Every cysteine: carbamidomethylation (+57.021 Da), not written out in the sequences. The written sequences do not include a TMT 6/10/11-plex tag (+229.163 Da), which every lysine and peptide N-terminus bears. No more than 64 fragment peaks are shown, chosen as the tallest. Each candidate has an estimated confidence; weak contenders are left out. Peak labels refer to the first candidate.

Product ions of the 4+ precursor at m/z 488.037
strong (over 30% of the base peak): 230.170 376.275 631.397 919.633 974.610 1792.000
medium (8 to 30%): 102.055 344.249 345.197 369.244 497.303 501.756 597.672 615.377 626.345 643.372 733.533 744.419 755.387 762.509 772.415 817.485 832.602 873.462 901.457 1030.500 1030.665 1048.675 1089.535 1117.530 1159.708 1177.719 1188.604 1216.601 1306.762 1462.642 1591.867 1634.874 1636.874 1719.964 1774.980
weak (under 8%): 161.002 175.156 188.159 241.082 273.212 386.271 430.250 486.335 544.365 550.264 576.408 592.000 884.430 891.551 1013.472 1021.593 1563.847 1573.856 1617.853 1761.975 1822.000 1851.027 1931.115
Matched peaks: y1 at 376.275 | y2 at 733.533 | y3 at 832.602 | y4 at 919.633 | y5 at 1048.675 | y6 at 1177.719 | y7 at 1306.762 | b1 at 386.271 | b3 at 643.372 | b4 at 772.415 | b5 at 901.457 | b6 at 1030.500 | b7 at 1117.530 | b8 at 1216.601 | b9 at 1573.856 | y5-H2O at 1030.665 | y6-H2O at 1159.708 | b2-NH3 at 497.303 | b3-NH3 at 626.345 | b4-NH3 at 755.387 | b5-NH3 at 884.430 | b6-NH3 at 1013.472 | b7-H2O^2 at 550.264 | a2 at 486.335 | a3 at 615.377 | a4 at 744.419 | a5 at 873.462 | a7 at 1089.535 | a8 at 1188.604 | internal SVK at 544.365 | imm(E) at 102.055 | tag ion at 230.170
Candidates, best first:
  RQEEEESVKK, 0.99
PTMs: only the fixed ones; Calculated monoisotopic mass: 1948.1198 Da; Intensity explained: 53%; Cleavages seen: 8 of 9; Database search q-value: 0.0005; Protein match: YTH domain-containing family protein 2 (Ythdf2, Q91YT7); Protein positions: 563-572; Organism: Mus musculus; Precursor neutral mass: 1948.119 Da

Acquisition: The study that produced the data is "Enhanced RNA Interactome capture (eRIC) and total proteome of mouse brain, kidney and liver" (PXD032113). Sample source (organism): Mus musculus. The sample: strain: C57BL/6J; genotype: wild type. Cleavage enzyme: trypsin. Recorded on Orbitrap Fusion Lumos.